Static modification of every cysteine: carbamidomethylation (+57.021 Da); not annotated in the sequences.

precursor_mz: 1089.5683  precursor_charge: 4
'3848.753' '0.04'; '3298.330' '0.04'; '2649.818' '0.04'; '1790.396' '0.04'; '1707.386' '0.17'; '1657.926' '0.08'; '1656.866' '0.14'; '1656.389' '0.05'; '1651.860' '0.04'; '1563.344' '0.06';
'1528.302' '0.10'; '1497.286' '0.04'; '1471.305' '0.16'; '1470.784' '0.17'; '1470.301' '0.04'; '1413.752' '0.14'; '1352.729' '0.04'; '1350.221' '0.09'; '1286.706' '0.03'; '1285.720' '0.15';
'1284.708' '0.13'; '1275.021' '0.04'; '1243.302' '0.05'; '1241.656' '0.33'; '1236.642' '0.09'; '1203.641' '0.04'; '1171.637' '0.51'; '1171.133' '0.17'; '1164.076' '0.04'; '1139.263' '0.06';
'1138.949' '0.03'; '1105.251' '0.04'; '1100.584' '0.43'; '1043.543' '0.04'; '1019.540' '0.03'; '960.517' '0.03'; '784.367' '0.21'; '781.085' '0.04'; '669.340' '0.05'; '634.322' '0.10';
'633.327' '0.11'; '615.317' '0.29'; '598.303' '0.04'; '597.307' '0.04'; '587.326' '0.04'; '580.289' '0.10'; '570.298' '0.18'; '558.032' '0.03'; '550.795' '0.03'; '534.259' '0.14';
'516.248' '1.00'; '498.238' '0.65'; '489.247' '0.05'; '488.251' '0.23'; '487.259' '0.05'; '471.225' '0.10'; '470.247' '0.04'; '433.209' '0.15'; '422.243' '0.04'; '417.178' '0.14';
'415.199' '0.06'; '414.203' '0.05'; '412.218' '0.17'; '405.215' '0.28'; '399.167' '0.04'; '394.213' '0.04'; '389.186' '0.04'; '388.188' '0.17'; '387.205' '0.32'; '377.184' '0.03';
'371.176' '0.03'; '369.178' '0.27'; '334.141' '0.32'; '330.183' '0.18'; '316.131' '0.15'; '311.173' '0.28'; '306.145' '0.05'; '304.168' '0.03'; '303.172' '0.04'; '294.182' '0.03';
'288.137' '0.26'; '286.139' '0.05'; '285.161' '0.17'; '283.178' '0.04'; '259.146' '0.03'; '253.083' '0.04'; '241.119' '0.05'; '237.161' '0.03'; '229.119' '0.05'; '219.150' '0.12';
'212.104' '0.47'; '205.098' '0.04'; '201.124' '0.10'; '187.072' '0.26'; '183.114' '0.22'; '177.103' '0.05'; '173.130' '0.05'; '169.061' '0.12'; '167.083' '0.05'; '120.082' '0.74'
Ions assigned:
  294.18 y2+
  422.24 y3+
  634.32 y5+
  1100.58 y9+
  550.80 y9++
  1171.64 y10+
  1284.71 y11+
  1171.13 y20++
  781.09 y20+++
  1413.75 y25++
  1470.30 y26++
  1563.34 y28++
  1656.39 y29++
  1241.66 y33+++
  187.07 b2+
  334.14 b3+
  433.21 b4+
  534.26 b5+
  633.33 b6+
  405.22 y3-NH3+
  169.06 b2-H2O+
  316.13 b3-H2O+
  415.20 b4-H2O+
  516.25 b5-H2O+
  615.32 b6-H2O+
  306.15 a3+
  173.13 int(VT-CO)
  177.10 int(GF-CO)
  183.11 int(VT-H2O)
  201.12 int(VT)
  205.10 int(GF)
  212.10 int(PN)
  229.12 int(DI)
  286.14 int(DIG)
  288.14 int(TW)
  304.17 int(GFV)
  311.17 int(VPN)
  387.21 int(VTW)
  412.22 int(TVPN)
  598.30 int(PNVTW)
  669.34 int(PNVTWA)
  120.08 imm. F
  1285.72 y11+ 13C
Possible sequences:
* EGFVTVPNVTWADIGALEDIREELTMAILAPVRNPDQFK	fairly high, 90%
Modifications: none
Molecular formula: C196H308N50O60S
Share of listed intensity explained: 62%
Source protein: Nuclear valosin-containing protein-like (NVL, O15381)
Species: Homo sapiens
Order taken from the database: E1-G2, P7-T10, A12-D13, G15-D19, I20-I28, P31-N34, P35-D36, F38-K39

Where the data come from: Organism of origin: Homo sapiens. The enzyme used for digestion was trypsin. Fragmentation mode: HCD.